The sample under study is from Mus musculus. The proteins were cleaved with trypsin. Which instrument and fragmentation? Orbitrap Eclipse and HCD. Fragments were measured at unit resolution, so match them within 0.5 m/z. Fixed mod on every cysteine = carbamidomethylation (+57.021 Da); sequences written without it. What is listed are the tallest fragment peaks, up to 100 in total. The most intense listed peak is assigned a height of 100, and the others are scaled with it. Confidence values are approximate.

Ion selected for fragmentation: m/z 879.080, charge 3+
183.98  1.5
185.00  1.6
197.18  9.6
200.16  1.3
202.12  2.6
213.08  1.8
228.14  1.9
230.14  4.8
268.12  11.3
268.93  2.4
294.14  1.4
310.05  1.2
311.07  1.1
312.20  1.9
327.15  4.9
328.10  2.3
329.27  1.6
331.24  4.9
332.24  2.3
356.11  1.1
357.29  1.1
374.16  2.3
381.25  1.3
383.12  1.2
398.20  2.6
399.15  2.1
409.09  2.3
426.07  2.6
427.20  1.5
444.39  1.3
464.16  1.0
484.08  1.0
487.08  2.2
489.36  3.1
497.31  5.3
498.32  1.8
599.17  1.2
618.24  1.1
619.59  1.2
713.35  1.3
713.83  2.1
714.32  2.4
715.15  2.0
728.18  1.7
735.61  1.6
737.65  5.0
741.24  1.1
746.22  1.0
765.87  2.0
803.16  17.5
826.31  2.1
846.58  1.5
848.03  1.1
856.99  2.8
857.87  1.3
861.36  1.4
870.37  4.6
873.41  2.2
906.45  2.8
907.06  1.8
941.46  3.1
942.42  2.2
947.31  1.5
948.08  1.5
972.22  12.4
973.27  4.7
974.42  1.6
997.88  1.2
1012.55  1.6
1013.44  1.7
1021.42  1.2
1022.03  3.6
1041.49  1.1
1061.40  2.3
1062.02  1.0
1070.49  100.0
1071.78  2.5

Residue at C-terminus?
Lysine [K].

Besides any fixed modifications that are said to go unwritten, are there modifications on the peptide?
No reportable modification.

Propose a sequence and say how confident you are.
NDPVAPVMVQDRDPEPEQEDQVK, very strong, 99%

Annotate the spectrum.
- a2, 202.12
- b2, 230.14
- b3, 327.15
- b4, 426.07
- y4, 489.36
- b5, 497.31
- b5 isotope, 498.32
- y21^3+, 803.16
- y14^2+, 856.99
- y16^2+, 972.22
- y18^2+, 1070.49

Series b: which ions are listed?
b2, b3, b4 and b5.

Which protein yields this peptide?
Ubiquitin carboxyl-terminal hydrolase 19 (Usp19, Q3UJD6), residues 278 to 300.

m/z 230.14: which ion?
m/z 230.14 is labelled b2, which refers to the first 2 residues (ND), charge 1+.

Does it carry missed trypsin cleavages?
Missed cleavages: 1; C-terminal to R12.